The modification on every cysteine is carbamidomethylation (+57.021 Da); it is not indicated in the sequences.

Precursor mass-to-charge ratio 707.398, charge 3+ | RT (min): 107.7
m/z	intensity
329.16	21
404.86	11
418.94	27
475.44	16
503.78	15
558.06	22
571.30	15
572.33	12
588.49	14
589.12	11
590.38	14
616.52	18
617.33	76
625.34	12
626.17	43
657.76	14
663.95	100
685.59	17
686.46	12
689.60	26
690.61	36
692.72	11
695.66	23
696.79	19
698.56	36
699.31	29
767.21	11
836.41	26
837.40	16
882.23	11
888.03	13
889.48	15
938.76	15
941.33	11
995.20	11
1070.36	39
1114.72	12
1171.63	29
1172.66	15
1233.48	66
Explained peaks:
ion	m/z
b6²⁺	418.94
b7²⁺	475.44
b8²⁺	503.78
y9²⁺	558.06
b4	571.30
b14³⁺	588.49
b10²⁺	616.52
y5-H2O	625.34
b15³⁺	626.17
b16³⁺	663.95
b6	836.41
b6 iso1	837.40
b14²⁺	882.23
y7	889.48
b15²⁺	938.76
b16²⁺	995.20
y9	1114.72
y10	1171.63
y10 iso1	1172.66
Peptide: RWVEQHLGPQFVERIIL (confident, 99%)
Modifications: none
Calculated monoisotopic mass: 2119.1691 Da
Intensity explained: 46%
Backbone bonds with an ion: 8 of 16
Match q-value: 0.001
Protein match: 5'(3')-deoxyribonucleotidase, cytosolic type (NT5C, Q8TCD5)
Residues: 114-130
Precursor neutral mass: 2119.172 Da
Stretches of unproven order: R1-E4, Q5-H6, P9-Q10, F11-R14

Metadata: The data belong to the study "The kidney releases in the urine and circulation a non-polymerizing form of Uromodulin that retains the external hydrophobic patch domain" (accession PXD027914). Taxonomy: Homo sapiens. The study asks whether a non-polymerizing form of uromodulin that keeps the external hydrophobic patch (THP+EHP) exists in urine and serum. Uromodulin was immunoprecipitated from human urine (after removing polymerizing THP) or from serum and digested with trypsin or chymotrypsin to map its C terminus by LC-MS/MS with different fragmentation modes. Sample conditions: method: Orbitrap Fusion Lumos, chymotrypsin digest, CID. Protein cleavage by chymotrypsin. Frag. method: CID. The fragment scans are low resolution (about ±0.5 m/z).